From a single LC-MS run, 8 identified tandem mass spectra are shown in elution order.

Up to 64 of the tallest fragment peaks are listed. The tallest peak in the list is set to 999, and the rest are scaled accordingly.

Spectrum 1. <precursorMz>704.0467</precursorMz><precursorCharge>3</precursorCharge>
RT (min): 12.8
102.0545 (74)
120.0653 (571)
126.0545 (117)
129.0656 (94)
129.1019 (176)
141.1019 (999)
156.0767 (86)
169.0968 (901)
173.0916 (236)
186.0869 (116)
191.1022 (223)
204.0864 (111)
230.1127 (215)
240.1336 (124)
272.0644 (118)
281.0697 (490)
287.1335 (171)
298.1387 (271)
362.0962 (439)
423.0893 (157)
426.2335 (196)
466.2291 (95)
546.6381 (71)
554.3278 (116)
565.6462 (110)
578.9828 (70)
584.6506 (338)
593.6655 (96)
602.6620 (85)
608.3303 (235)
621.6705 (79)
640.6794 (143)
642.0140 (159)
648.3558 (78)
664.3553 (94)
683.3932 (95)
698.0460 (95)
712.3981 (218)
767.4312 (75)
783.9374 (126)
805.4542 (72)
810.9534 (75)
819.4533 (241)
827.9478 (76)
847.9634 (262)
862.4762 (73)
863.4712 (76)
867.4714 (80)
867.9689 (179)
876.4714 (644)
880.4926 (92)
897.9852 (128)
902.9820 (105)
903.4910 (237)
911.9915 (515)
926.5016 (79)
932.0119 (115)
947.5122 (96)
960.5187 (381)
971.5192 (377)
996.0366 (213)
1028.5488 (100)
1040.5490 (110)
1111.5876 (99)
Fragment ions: 102.0545 is y1-H2O, 120.0653 is y1, 129.0656 is int. GA, 141.1019 is a2, 169.0968 is b2, 173.0916 is y2-H2O, 186.0869 is int. GGA, 191.1022 is y2, 230.1127 is y3-H2O, 240.1336 is int. APA, 287.1335 is y4-H2O, 298.1387 is int. PAE, 426.2335 is int. PAEK, 466.2291 is b5, 554.3278 is int. PAEKK, 698.0460 is parent-H2O+++, 767.4312 is b16++, 810.9534 is b17++, 862.4762 is b9-H2O, 863.4712 is b9-NH3, 867.9689 is b19++, 880.4926 is b9, 903.4910 is b20++, 932.0119 is b21++, 960.5187 is b22++, 971.5192 is y22++, 996.0366 is b23++
Candidate peptides:
* PAPAEKKSAPKKTGAASGGAGGAT	fairly high, 90%

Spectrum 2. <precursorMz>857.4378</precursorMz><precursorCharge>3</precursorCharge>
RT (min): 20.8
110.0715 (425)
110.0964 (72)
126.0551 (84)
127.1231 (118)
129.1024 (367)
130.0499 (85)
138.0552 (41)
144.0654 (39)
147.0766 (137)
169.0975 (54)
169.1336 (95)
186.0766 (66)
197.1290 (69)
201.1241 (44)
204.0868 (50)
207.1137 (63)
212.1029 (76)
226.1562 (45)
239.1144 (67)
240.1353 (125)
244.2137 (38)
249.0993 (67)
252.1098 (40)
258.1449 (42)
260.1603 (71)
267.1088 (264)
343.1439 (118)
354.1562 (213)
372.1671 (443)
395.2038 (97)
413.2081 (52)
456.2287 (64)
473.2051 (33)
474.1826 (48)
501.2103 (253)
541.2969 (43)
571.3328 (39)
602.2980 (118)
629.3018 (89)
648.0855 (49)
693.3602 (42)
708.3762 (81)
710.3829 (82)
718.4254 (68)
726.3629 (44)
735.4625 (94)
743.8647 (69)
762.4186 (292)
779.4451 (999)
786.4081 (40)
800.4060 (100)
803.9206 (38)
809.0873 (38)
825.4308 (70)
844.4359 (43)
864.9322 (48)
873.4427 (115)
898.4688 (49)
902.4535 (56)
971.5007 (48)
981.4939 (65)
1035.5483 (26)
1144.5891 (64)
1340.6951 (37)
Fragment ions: 110.0715 is immonium H, 130.0499 is y1-NH3, 147.0766 is y1, 207.1137 is a2, 260.1603 is y2, 343.1439 is int. PNM, 354.1562 is b3-H2O, 372.1671 is b3, 395.2038 is int. HEK, 456.2287 is int. PNMI, 501.2103 is b4, 541.2969 is int. PSVEK, 602.2980 is y5, 629.3018 is b5, 726.3629 is b6, 786.4081 is b14-H2O++, 825.4308 is b7, 844.4359 is y7, 864.9322 is y15-NH3++, 873.4427 is y15++, 971.5007 is y17++, 981.4939 is y8, 1035.5483 is y18++
Candidate peptides:
* SFHEKPVPSVEKSHHNKPNMIQ	fairly high, 90%

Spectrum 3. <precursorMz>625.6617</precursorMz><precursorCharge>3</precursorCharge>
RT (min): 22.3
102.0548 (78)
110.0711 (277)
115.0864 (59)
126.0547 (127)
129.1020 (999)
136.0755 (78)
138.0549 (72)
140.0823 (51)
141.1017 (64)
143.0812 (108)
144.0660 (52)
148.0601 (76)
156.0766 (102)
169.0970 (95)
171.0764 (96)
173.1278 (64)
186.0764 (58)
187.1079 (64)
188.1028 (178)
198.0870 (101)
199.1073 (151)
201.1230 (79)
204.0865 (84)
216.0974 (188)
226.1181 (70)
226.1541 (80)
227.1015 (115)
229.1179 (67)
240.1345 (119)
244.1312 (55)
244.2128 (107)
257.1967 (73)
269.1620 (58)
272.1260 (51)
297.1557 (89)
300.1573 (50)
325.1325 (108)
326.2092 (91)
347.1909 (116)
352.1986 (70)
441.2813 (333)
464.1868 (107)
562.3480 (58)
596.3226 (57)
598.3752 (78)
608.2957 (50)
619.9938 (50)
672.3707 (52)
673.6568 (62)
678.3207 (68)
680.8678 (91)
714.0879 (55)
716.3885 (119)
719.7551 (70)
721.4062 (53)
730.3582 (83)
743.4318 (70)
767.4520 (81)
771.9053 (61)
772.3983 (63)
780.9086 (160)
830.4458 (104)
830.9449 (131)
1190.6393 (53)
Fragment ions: 102.0548 is immonium E, 148.0601 is y1, 188.1028 is a2, 198.0870 is b2-H2O, 216.0974 is b2, 272.1260 is int. EAA, 297.1557 is b3-H2O, 300.1573 is int. VEA, 347.1909 is y3, 680.8678 is y12++, 716.3885 is y13++, 771.9053 is y14-H2O++, 772.3983 is y14-NH3++, 780.9086 is y14++, 830.4458 is y15++, 830.9449 is y15++ iso1
Candidate peptides:
* NTVEAAVTEKKEEVKAE	fairly high, 90%

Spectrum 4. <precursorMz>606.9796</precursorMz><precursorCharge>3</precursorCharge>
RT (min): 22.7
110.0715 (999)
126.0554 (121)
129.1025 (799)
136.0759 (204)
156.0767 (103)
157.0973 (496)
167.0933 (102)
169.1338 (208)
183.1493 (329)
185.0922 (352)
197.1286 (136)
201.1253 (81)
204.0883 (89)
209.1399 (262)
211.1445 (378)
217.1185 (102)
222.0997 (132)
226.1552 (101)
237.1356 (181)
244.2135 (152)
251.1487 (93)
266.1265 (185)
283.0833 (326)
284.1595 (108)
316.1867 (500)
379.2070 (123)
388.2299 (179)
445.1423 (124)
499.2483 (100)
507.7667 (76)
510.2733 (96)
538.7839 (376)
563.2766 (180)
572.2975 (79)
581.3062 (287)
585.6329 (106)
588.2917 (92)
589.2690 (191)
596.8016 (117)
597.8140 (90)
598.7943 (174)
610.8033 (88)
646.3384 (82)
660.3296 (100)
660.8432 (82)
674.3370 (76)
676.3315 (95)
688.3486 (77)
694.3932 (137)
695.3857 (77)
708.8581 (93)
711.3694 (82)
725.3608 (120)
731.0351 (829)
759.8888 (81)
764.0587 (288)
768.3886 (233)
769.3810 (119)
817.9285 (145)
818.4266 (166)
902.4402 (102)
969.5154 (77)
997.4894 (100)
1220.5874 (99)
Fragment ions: 110.0715 is immonium H, 157.0973 is a2, 185.0922 is b2, 201.1253 is y2-H2O, 266.1265 is int. AGH, 284.1595 is b3, 316.1867 is y3, 379.2070 is int. IAGH, 499.2483 is b5, 510.2733 is y5, 563.2766 is b10++, 581.3062 is y6, 610.8033 is b11-H2O++, 646.3384 is b12-H2O++, 660.8432 is y12++, 694.3932 is y7, 711.3694 is y13++, 759.8888 is y14-NH3++, 768.3886 is y14++, 769.3810 is b7, 817.9285 is y15++, 818.4266 is y15++ iso1, 997.4894 is b9
Candidate peptides:
* SPVNTRNNNQIAGHPLS	high, 99%

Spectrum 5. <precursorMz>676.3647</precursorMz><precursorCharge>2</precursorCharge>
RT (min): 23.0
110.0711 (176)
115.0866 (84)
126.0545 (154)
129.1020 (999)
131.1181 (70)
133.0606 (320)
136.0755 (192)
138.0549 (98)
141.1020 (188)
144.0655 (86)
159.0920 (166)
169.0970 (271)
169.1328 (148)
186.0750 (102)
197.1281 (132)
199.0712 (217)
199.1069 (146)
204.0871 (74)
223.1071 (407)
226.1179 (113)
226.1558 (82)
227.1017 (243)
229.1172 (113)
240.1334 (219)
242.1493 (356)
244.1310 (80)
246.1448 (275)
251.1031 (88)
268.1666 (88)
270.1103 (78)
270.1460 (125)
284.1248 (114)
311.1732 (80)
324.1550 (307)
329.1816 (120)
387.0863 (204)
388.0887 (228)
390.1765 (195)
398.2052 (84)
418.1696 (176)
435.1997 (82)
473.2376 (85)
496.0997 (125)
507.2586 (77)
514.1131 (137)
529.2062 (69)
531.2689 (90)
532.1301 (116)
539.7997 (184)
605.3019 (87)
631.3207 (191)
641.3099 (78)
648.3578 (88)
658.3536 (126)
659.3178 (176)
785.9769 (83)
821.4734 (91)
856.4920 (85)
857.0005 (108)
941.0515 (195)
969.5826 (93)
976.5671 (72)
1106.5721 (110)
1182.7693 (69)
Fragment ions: 133.0606 is y1, 136.0755 is immonium Y, 223.1071 is a2, 229.1172 is y2-NH3, 246.1448 is y2, 251.1031 is b2, 507.2586 is b4, 1106.5721 is b10
Candidate peptides:
* SYKQKVADSVLN	fairly high, 90%

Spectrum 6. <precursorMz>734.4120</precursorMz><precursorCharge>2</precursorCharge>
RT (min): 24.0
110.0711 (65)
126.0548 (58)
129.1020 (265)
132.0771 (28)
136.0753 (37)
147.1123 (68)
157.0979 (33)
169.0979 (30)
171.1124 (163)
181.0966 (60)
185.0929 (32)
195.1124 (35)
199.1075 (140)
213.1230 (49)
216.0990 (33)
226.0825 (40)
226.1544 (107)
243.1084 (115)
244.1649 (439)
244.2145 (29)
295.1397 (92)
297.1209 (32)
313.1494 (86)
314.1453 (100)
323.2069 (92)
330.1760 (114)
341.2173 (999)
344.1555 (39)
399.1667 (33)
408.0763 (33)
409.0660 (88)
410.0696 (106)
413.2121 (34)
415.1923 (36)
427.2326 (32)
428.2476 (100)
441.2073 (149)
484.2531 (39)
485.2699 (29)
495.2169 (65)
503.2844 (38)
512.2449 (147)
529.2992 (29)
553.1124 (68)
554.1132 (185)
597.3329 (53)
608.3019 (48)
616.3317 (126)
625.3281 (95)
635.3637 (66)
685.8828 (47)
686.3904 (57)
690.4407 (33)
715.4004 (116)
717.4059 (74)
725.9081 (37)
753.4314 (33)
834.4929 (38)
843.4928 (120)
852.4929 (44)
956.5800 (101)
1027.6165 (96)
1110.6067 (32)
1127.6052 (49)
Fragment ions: 129.1020 is y1-H2O, 147.1123 is y1, 157.0979 is int. SP-CO, 171.1124 is a2, 181.0966 is b2-H2O, 185.0929 is int. SP, 195.1124 is int. PP, 199.1075 is b2, 216.0990 is int. TN, 226.1544 is y2-H2O, 243.1084 is int. NQ, 244.1649 is y2, 295.1397 is b3-H2O, 313.1494 is b3, 314.1453 is int. NQA, 323.2069 is y3-H2O, 341.2173 is y3, 344.1555 is int. TNQ, 413.2121 is a4, 415.1923 is int. TNQA, 427.2326 is int. NQAL, 428.2476 is y4, 441.2073 is b4, 484.2531 is a5, 495.2169 is b5-NH3, 512.2449 is b5, 529.2992 is y5, 597.3329 is a6, 608.3019 is b6-NH3, 616.3317 is y6, 625.3281 is b6, 635.3637 is y12++, 685.8828 is y13++, 686.3904 is y13++ iso1, 715.4004 is y7, 725.9081 is parent-NH3++, 753.4314 is b7, 834.4929 is b8-H2O, 843.4928 is y8, 852.4929 is b8, 956.5800 is y9, 1027.6165 is y10, 1127.6052 is b11
Candidate peptides:
* PTNQALKVSTSPPK	high, 99%

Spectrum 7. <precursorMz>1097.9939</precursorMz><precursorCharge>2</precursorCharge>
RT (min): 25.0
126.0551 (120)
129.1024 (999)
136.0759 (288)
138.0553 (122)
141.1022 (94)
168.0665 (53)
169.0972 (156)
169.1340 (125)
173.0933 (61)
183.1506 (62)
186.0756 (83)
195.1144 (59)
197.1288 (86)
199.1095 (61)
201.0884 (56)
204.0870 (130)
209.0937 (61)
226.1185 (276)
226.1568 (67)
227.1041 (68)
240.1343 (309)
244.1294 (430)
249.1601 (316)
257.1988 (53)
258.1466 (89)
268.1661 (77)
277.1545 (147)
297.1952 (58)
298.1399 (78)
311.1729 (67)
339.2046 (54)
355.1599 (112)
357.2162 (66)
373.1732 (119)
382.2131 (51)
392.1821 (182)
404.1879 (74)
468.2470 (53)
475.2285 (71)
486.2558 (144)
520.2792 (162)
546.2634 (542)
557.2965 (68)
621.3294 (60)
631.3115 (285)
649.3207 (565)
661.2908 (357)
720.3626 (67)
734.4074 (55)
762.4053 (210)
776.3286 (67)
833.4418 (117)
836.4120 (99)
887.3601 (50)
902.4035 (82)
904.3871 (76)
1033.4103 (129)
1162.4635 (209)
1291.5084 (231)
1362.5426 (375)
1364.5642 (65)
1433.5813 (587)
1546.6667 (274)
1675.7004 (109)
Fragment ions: 136.0759 is immonium Y, 173.0933 is int. AE-CO, 201.0884 is int. AE, 240.1343 is int. KE-H2O, 244.1294 is int. DK, 249.1601 is a2, 258.1466 is int. KE, 277.1545 is b2, 355.1599 is int. DKE-H2O, 357.2162 is int. LDK, 373.1732 is int. DKE, 392.1821 is b3, 404.1879 is y3, 475.2285 is y4, 486.2558 is int. LDKE, 520.2792 is b4, 546.2634 is y5, 621.3294 is a5, 631.3115 is b5-H2O, 649.3207 is b5, 661.2908 is y6, 734.4074 is a6, 762.4053 is b6, 833.4418 is b7, 887.3601 is y8-NH3, 902.4035 is y16++, 904.3871 is y8, 1033.4103 is y9, 1162.4635 is y10, 1291.5084 is y11, 1362.5426 is y12, 1433.5813 is y13, 1546.6667 is y14, 1675.7004 is y15
Candidate peptides:
* YLDKEIAAEEEQDDAARND	high, 99%

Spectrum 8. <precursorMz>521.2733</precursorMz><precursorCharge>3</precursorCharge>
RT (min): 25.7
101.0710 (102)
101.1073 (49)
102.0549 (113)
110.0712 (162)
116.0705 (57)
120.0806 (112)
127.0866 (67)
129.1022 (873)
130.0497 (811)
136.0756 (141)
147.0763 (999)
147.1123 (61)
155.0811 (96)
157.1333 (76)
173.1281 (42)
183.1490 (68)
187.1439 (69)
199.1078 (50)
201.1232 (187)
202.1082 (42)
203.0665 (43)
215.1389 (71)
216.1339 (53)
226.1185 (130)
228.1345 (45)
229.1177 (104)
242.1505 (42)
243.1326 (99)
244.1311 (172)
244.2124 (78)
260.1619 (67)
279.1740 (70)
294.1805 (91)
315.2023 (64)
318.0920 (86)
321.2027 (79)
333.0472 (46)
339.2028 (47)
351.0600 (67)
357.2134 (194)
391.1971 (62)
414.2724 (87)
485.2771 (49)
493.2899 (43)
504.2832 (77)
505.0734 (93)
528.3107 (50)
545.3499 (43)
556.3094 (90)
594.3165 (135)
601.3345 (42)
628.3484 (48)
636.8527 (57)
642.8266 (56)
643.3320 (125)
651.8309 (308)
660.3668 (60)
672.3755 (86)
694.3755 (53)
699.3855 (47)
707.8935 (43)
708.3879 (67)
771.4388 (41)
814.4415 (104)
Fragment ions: 101.0710 is immonium Q, 101.1073 is a1, 130.0497 is y1-NH3, 147.0763 is y1, 199.1078 is b2-NH3, 216.1339 is b2, 242.1505 is y2-H2O, 243.1326 is y2-NH3, 260.1619 is y2, 315.2023 is b3, 318.0920 is int. SDD, 414.2724 is b4, 493.2899 is b9++, 528.3107 is b5, 594.3165 is b11++, 642.8266 is b12-H2O++, 643.3320 is b6, 651.8309 is b12++, 771.4388 is b7
Candidate peptides:
* KSVVNDKTLSDDLQ	high, 99%

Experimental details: The specimen is from Diaphorina citri. The study develops methods to extract endogenous peptides from the Asian citrus psyllid, the insect vector of the bacteria causing Huanglongbing, and describes its native peptidome with a focus on candidate neuropeptides. Phenol, chloroform/methanol and TCA/acetone extraction methods were compared. Measurement was carried out with no protease digestion. Which instrument? Orbitrap Fusion Lumos.